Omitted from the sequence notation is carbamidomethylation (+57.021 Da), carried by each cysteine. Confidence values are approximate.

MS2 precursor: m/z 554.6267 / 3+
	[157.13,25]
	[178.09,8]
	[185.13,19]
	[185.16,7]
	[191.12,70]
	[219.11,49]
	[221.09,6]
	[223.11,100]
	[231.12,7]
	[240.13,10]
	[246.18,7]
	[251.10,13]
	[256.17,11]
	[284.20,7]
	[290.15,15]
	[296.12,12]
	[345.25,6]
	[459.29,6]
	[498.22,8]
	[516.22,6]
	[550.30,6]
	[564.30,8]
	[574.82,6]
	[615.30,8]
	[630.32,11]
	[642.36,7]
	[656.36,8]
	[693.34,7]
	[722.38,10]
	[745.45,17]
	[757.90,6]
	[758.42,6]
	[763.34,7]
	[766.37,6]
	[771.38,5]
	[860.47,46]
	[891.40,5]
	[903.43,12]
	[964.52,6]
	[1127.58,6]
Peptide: FAAIVEKHDKNLYGG (99%)
Theoretical neutral mass: 1660.8573 Da | Precursor error: +0.6 ppm | Intensity explained: 36% | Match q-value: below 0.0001 | From protein: Uncharacterized protein (SPO3325, Q5LN87) | Protein positions: 345-359
Fragment annotation:
	[157.13,25] (n/a)
	[178.09,8] (n/a)
	[185.13,19] (n/a)
	[185.16,7] (n/a)
	[191.12,70] (a(2))
	[219.11,49] (b(2))
	[221.09,6] (n/a)
	[223.11,100] (n/a)
	[231.12,7] (n/a)
	[240.13,10] (n/a)
	[246.18,7] (n/a)
	[251.10,13] (n/a)
	[256.17,11] (int. AAI)
	[284.20,7] (int. AIV)
	[290.15,15] (b(3))
	[296.12,12] (y(3))
	[345.25,6] (n/a)
	[459.29,6] (n/a)
	[498.22,8] (n/a)
	[516.22,6] (n/a)
	[550.30,6] (n/a)
	[564.30,8] (n/a)
	[574.82,6] (n/a)
	[615.30,8] (n/a)
	[630.32,11] (y(11)++)
	[642.36,7] (n/a)
	[656.36,8] (n/a)
	[693.34,7] (n/a)
	[722.38,10] (y(13)++)
	[745.45,17] (n/a)
	[757.90,6] (y(14)++)
	[758.42,6] (n/a)
	[763.34,7] (n/a)
	[766.37,6] (y(7))
	[771.38,5] (n/a)
	[860.47,46] (n/a)
	[891.40,5] (n/a)
	[903.43,12] (y(8))
	[964.52,6] (n/a)
	[1127.58,6] (n/a)

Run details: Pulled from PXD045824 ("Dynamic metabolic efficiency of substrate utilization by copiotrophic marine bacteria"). Organisms in this study: Alteromonas macleodii and Ruegeria pomeroyi DSS-3. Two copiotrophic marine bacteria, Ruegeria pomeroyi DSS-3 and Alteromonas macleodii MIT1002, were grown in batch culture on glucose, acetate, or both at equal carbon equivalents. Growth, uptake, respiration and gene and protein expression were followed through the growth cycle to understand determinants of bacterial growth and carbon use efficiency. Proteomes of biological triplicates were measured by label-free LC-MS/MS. Recorded for this sample: strain: DSS-3; material: cells; medium: glucose + acetate. Cleavage enzyme: trypsin. Run on Orbitrap Fusion.